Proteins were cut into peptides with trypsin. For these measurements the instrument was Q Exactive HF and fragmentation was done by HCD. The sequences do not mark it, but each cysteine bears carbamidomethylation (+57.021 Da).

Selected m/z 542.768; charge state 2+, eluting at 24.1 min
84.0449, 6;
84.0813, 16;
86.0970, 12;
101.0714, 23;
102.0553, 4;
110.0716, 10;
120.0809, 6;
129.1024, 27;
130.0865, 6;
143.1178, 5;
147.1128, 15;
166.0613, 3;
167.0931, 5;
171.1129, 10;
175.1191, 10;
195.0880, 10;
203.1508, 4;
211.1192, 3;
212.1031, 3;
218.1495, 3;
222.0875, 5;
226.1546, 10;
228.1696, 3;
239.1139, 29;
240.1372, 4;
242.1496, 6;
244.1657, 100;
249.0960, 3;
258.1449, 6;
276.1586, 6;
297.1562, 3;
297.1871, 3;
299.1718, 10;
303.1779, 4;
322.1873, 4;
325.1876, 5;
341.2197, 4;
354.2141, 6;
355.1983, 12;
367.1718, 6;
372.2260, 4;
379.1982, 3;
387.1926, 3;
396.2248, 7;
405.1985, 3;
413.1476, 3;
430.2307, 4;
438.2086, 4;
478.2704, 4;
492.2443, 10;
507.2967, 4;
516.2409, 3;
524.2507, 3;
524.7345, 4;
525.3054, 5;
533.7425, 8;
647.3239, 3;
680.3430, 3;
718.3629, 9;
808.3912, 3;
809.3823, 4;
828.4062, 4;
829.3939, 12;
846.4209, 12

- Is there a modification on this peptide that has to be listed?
  Modifications to report: none.

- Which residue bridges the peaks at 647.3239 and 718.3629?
  The step is 71.0390; alanine (A) has residue mass 71.0371 and matches it.

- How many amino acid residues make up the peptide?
  Peptide length = 9 residues.

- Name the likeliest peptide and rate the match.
  THQALEEEK [very high, 99%]

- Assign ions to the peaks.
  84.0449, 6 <immonium E-H2O>;
84.0813, 16 <immonium K-NH3>;
86.0970, 12 <immonium L/I>;
101.0714, 23 <immonium Q>;
102.0553, 4 <immonium E>;
110.0716, 10 <immonium H>;
120.0809, 6 <unassigned>;
129.1024, 27 <y1-H2O>;
130.0865, 6 <y1-NH3>;
143.1178, 5 <unassigned>;
147.1128, 15 <y1>;
166.0613, 3 <unassigned>;
167.0931, 5 <unassigned>;
171.1129, 10 <unassigned>;
175.1191, 10 <unassigned>;
195.0880, 10 <unassigned>;
203.1508, 4 <unassigned>;
211.1192, 3 <a2>;
212.1031, 3 <unassigned>;
218.1495, 3 <unassigned>;
222.0875, 5 <unassigned>;
226.1546, 10 <unassigned>;
228.1696, 3 <unassigned>;
239.1139, 29 <b2>;
240.1372, 4 <unassigned>;
242.1496, 6 <unassigned>;
244.1657, 100 <unassigned>;
249.0960, 3 <unassigned>;
258.1449, 6 <y2-H2O>;
276.1586, 6 <y2>;
297.1562, 3 <unassigned>;
297.1871, 3 <unassigned>;
299.1718, 10 <unassigned>;
303.1779, 4 <unassigned>;
322.1873, 4 <unassigned>;
325.1876, 5 <unassigned>;
341.2197, 4 <unassigned>;
354.2141, 6 <unassigned>;
355.1983, 12 <unassigned>;
367.1718, 6 <b3>;
372.2260, 4 <unassigned>;
379.1982, 3 <unassigned>;
387.1926, 3 <y3-H2O>;
396.2248, 7 <unassigned>;
405.1985, 3 <y3>;
413.1476, 3 <unassigned>;
430.2307, 4 <unassigned>;
438.2086, 4 <b4>;
478.2704, 4 <unassigned>;
492.2443, 10 <y8++>;
507.2967, 4 <unassigned>;
516.2409, 3 <unassigned>;
524.2507, 3 <unassigned>;
524.7345, 4 <unassigned>;
525.3054, 5 <unassigned>;
533.7425, 8 <unassigned>;
647.3239, 3 <y5>;
680.3430, 3 <b6>;
718.3629, 9 <y6>;
808.3912, 3 <unassigned>;
809.3823, 4 <b7>;
828.4062, 4 <y7-H2O>;
829.3939, 12 <y7-NH3>;
846.4209, 12 <y7>